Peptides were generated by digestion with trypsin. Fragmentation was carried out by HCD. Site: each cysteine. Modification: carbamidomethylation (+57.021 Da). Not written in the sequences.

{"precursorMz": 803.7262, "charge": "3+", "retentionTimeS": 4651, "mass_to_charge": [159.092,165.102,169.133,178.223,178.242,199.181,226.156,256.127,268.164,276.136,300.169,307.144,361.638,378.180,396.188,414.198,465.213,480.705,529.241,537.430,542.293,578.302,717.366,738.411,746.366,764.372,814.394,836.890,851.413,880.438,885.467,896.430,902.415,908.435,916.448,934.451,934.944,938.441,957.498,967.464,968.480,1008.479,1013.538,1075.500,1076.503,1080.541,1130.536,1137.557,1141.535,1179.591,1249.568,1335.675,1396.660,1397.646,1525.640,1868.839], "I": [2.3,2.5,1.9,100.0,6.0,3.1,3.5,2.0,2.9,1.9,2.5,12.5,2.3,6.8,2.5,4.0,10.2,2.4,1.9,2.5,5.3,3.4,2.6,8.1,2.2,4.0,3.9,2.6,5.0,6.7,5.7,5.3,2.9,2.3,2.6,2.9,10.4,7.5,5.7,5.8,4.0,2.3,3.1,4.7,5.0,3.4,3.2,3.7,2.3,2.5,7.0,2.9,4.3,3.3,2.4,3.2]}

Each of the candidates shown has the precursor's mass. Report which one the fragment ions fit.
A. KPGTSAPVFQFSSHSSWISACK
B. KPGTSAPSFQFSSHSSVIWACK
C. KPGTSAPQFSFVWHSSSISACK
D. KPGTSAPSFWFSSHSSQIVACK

A: KPGTSAPVFQFSSHSSWISACK.

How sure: 99%
Marked peaks:
307.144 y(2)+
378.180 y(3)+
465.213 y(4)+
578.302 y(5)+
764.372 y(6)+
851.413 y(7)+
938.441 y(8)+
1075.500 y(9)+
1249.568 y(11)+
934.451 y(16)++
226.156 b(2)+
542.293 b(6)+
738.411 b(8)+
885.467 b(9)+
1013.538 b(10)+
916.448 b(17)++
746.366 y(6)-H2O+
529.241 y(9)-H2O++
814.394 b(16)-H2O++
268.164 int(APV)
414.198 int(PGTSA)
159.092 imm. W
1076.503 y(9)+ isotope